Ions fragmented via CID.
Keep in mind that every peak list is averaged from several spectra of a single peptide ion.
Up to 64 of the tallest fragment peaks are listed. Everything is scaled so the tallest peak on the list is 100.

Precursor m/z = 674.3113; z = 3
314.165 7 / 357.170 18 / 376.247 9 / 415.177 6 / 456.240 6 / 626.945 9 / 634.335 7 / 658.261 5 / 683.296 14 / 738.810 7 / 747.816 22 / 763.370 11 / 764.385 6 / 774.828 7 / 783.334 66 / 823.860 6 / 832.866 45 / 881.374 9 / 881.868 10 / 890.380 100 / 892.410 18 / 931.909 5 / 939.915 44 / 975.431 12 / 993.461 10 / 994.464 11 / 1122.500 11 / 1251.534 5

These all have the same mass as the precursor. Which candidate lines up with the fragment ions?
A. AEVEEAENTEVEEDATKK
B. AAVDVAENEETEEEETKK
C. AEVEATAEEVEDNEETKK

Chosen: B (AAVDVAENEETEEEETKK). How many b and y ions does each candidate match? 2 for A, 16 for B and 3 for C.

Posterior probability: 0.99
Ion assignments: 314.165 int. VDV, 357.170 b4+, 376.247 y3+, 415.177 int. DVAE, 456.240 b5+, 626.945 y16+++, 634.335 y5+, 683.296 y11++, 738.810 y12-H2O++, 747.816 y12++, 763.370 y6+, 764.385 y6+ M+1, 783.334 y13++, 823.860 y14-H2O++, 832.866 y14++, 881.868 y15-NH3++, 890.380 y15++, 892.410 y7+, 939.915 y16++, 975.431 y17++, 993.461 y8+, 994.464 y8+ M+1, 1122.500 y9+, 1251.534 y10+